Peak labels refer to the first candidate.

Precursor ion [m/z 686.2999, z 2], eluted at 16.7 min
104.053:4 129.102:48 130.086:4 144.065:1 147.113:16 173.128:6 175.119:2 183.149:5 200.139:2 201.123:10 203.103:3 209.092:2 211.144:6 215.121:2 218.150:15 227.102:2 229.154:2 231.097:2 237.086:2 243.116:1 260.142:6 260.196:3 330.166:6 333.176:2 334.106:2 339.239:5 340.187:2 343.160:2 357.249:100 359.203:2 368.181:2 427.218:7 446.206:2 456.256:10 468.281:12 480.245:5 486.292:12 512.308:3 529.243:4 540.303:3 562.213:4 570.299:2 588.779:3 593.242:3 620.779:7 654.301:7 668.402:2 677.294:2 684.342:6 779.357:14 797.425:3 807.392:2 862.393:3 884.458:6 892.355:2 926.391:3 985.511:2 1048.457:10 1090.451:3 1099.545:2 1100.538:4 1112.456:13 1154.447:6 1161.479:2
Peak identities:
- 147.113: y1
- 218.150: y2
- 333.176: y3
- 480.245: y4
- 779.357: y7
- 926.391: y8
- 1112.456: y10
- 620.779: y11++
- 260.142: b2
- 446.206: b4
- 593.242: b5
- 892.355: b8
- 1154.447: b10
- 129.102: y1-H2O
- 130.086: y1-NH3
- 200.139: y2-H2O
- 201.123: y2-NH3
- 862.393: y8-CH4SO
- 1048.457: y10-CH4SO
- 588.779: y11-CH4SO++
- 243.116: b2-NH3
- 529.243: b5-CH4SO
- 1090.451: b10-CH4SO
- 654.301: precursor-CH4SO++
- 677.294: precursor-H2O++
- 334.106: int. GEM[Oxidation]
- 562.213: int. PSDFD
- 104.053: Imm-M
Proposed peptide: MKGEM[Oxidation]PSDFDAK
Assignment confidence: 99%
Modifications: oxidation on M5
Calculated mass: 1370.5846 Da
Mass error: +0.4 ppm
Share of listed intensity explained: 46%
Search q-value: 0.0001
Neutral mass: 1370.585 Da
Order not shown by the fragments: G3-E4, P6-D8

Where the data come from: The digest was prepared with trypsin. Setup: Orbitrap Exploris 480, HCD.